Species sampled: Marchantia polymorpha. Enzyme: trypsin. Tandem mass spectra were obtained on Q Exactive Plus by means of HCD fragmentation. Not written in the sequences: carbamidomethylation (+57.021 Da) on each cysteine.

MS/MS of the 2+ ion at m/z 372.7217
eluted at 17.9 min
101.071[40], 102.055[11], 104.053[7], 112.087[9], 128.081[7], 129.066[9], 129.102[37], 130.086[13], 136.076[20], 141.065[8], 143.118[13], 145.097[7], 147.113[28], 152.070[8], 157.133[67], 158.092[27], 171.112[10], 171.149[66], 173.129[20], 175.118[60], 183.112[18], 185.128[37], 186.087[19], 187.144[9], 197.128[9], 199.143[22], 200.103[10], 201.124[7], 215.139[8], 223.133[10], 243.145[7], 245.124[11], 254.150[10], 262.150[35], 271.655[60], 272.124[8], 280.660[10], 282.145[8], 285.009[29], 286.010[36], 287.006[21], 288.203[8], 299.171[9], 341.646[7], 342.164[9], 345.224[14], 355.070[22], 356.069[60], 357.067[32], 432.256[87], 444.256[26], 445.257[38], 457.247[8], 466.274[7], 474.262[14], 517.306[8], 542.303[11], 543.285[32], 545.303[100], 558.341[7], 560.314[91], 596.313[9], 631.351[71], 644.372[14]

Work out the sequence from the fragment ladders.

The precursor ion (m/z 372.7217, charge 2+) has a neutral mass of 743.429 Da.

From a start of water plus a proton (19.018), the y ions read from the C-terminal end:
y1 175.118: +156.100 = R
y2 262.150: +87.032 = S
y4 432.256: +170.106 = a gap consistent with A + V, or G + L/I
y5 560.314: +128.058 = Q
y6 631.351: +71.037 = A
Remainder from the last y ion to MH+: 113.09 = L/I

From these steps alone: LAQ<170.106>SR. I and L are not distinguished.

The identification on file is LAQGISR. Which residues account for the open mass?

170.106 Da is GI, whose residues add up to 170.106.
Its calculated mass is 743.429 Da, and the precursor gives 743.429.

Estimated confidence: 95%
Annotated peaks:
560.31	y5
432.26	y4
631.35	y6
157.13	a2
271.66	y5-H2O^2
175.12	y1
101.07	imm Q
185.13	b2
262.15	y2
543.29	y5-NH3
158.09	y1-NH3
542.30	y5-H2O
245.12	y2-NH3
280.66	y5^2
299.17	internal-QGI
112.09	imm R-NH3